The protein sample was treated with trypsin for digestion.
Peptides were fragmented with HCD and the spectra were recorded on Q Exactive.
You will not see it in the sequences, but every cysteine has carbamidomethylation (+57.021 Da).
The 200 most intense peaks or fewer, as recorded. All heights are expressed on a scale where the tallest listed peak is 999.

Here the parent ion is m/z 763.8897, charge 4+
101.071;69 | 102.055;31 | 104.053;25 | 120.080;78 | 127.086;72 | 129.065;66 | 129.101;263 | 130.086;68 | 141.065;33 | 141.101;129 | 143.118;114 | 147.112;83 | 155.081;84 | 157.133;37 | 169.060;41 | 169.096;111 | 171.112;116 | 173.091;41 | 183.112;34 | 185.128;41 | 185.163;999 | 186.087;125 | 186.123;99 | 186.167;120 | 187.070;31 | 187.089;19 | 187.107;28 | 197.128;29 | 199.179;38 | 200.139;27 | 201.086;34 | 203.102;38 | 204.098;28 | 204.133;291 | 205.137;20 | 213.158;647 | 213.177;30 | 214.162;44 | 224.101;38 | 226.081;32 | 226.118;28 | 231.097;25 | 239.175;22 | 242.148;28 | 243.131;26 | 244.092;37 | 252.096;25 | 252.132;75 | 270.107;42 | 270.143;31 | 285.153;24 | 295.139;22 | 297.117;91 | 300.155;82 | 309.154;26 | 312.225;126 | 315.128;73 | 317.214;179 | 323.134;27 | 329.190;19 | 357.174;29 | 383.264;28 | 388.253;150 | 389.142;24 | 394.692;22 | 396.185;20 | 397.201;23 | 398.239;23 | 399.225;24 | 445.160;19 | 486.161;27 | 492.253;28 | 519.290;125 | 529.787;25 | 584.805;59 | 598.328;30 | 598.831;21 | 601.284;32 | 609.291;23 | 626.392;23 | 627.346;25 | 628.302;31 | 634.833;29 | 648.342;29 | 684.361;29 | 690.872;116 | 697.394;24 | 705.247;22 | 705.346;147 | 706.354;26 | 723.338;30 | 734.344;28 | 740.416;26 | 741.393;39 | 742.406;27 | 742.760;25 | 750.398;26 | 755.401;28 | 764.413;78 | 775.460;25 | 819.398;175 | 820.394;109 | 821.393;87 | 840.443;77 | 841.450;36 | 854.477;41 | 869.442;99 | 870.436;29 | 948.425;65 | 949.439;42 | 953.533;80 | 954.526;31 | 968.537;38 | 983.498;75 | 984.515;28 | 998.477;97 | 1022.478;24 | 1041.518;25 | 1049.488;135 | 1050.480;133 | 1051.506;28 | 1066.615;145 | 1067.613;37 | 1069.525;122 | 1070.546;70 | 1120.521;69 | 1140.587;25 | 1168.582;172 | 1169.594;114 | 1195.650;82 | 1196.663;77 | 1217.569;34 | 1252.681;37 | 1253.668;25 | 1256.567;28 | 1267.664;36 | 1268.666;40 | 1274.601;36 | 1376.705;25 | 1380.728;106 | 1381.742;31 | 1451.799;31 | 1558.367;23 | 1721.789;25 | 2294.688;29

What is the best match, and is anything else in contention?
VIVAEGDRIIEGQVLADGPATENGEMALGK
Conf.: 0.99

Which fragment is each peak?
147.112	y1
204.133	y2
317.214	y3
388.253	y4
519.290	y5
648.342	y6
705.346	y7
819.398	y8
948.425	y9
1049.488	y10
1120.521	y11
1217.569	y12
609.291	y12 2+
1274.601	y13
213.158	b2
312.225	b3
383.264	b4
684.361	b7
840.443	b8
953.533	b9
1066.615	b10
1195.650	b11
598.328	b11 2+
1252.681	b12
1380.728	b13
690.872	b13 2+
740.416	b14 2+
129.101	y1-H2O
130.086	y1-NH3
186.123	y2-H2O
187.107	y2-NH3
1256.567	y13-H2O
1041.518	y21-H2O 2+
185.163	a2
127.086	int GP-CO
141.101	int PA-CO
143.118	int VA-CO
155.081	int GP
157.133	int LA-CO
169.060	int EG-H2O
169.096	int PA
171.112	int VA
173.091	int AT
185.128	int LA
186.087	int GQ
187.070	int EG
201.086	int AE
203.102	int TE-CO
226.081	int EN-H2O
226.118	int GPA
231.097	int TE
242.148	int ALG
243.131	int IE
244.092	int EN
252.132	int PAT-H2O
270.107	int DGP
270.143	int PAT
285.153	int GQV
297.117	int EGQ-H2O
300.155	int VAE
315.128	int EGQ
357.174	int VAEG
398.239	int GQVL
101.071	imm Q
102.055	imm E
104.053	imm M
186.167	a2 isotope
205.137	y2 isotope
214.162	b2 isotope
598.831	b11 2+ isotope
706.354	y7 isotope
841.450	b8 isotope
1067.613	b10 isotope
1196.663	b11 isotope
1381.742	b13 isotope

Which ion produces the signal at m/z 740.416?
m/z 740.416, ion b14 2+, the first 14 residues (VIVAEGDRIIEGQV), charge 2+.

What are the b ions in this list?
b2, b3, b4, b7, b8, b9, b10, b11, b12, b13 and b14.

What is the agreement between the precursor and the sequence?
Since the calculated m/z is 763.8959, the error works out to -8.2 ppm.